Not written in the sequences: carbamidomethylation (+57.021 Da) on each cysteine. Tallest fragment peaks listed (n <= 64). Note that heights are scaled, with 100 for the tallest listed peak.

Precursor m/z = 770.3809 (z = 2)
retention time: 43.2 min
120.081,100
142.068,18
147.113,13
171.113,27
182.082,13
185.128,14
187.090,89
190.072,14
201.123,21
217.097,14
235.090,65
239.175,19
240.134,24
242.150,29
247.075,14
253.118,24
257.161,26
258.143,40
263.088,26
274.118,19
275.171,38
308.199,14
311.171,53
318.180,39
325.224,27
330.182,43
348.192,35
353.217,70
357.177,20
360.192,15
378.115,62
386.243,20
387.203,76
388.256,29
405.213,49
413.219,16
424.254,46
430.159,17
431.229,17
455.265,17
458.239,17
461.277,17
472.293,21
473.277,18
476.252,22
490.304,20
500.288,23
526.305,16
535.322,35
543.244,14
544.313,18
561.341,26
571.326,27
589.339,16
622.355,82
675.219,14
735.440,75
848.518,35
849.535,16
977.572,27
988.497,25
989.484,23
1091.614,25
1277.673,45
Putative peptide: MMDANEIISFIQK (confidence 99%)
Modified residues: none
Elemental formula: C67H110N16O21S2
Monoisotopic mass: 1538.7473 Da
Mass error: -0.0 ppm
Explained intensity: 45%
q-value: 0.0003
Peak identities: F immonium (120.081), y1 (147.113), a2 (235.090), y2-H2O (257.161), y2-NH3 (258.143), b2 (263.088), y2 (275.171), internal ISF-H2O (330.182), internal ISF (348.192), internal NEI (357.177), b3 (378.115), y3 (388.256), internal DANE (430.159), internal IISF (461.277), internal SFIQ (476.252), y4 (535.322), y5 (622.355), y6 (735.440), y7 (848.518), y8 (977.572), y9 (1091.614), y11 (1277.673)

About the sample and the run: The protease here was trypsin. Spectra were acquired by HCD fragmentation; the instrument was Q Exactive HF.